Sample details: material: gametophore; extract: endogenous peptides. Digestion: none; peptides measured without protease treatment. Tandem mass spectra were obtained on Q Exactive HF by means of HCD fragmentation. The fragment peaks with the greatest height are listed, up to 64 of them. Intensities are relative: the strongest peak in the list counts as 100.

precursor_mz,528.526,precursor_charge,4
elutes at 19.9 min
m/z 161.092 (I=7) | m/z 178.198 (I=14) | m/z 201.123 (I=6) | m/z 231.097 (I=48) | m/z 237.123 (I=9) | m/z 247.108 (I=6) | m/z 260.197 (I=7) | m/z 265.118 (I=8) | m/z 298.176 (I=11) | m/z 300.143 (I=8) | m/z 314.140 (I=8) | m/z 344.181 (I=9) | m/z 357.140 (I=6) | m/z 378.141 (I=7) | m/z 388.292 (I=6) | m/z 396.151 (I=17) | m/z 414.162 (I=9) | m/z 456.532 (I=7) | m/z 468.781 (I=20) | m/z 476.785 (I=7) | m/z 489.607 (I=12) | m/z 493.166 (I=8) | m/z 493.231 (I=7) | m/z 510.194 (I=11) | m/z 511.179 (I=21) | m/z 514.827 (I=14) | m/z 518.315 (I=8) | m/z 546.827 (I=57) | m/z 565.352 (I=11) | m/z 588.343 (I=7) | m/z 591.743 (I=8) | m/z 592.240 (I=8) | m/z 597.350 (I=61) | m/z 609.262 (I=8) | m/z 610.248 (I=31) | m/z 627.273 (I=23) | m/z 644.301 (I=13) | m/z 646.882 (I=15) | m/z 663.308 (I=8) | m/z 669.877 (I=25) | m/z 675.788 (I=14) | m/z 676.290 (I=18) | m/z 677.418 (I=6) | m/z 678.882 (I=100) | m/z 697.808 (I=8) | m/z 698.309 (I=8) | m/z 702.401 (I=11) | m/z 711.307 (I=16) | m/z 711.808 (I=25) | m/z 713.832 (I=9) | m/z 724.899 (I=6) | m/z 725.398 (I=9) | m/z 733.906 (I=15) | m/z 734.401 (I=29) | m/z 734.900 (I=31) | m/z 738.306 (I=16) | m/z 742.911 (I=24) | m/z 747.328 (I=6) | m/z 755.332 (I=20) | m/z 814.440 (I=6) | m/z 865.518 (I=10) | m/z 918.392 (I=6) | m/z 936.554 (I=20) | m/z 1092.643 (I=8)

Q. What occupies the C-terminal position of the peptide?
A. Lysine (K).

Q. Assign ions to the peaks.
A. internal-YT-CO at 237.123 | internal-YT-H2O at 247.108 | y2 at 260.197 | internal-YT at 265.118 | internal-PSGD at 357.140 | y3 at 388.292 | b5-H2O at 396.151 | b5 at 414.162 | y8++ at 468.781 | b6-H2O at 510.194 | b6-NH3 at 511.179 | y10-CH4SO++ at 514.827 | y9++ at 518.315 | y10++ at 546.827 | y11-CH4SO++ at 565.352 | y11-H2O++ at 588.343 | y11++ at 597.350 | b7-H2O at 609.262 | b7-NH3 at 610.248 | b7 at 627.273 | y12-CH4SO++ at 646.882 | y12-H2O++ at 669.877 | y12++ at 678.882 | y13-H2O++ at 733.906 | y13-NH3++ at 734.401 | y13-NH3++ isotope at 734.900 | b8-NH3 at 738.306 | y13++ at 742.911 | b8 at 755.332 | y7 at 865.518 | b9 at 918.392 | y8 at 936.554 | y10 at 1092.643

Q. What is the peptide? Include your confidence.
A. GPSGDNVQYTGVATTM(+15.99)KKLK
Probability correct: 0.99

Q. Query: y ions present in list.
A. y2, y3, y7, y8, y9, y10, y11, y12 and y13.

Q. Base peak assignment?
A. The signal at m/z 678.882 is annotated y12++: the last 12 residues (YTGVATTMKKLK), charge 2+.

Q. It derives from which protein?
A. Lipoxygenase (LOC112292631, A9U1H3), residues 77 to 96 (other genes whose proteins hold it: 2).

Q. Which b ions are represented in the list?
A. b5, b7, b8 and b9.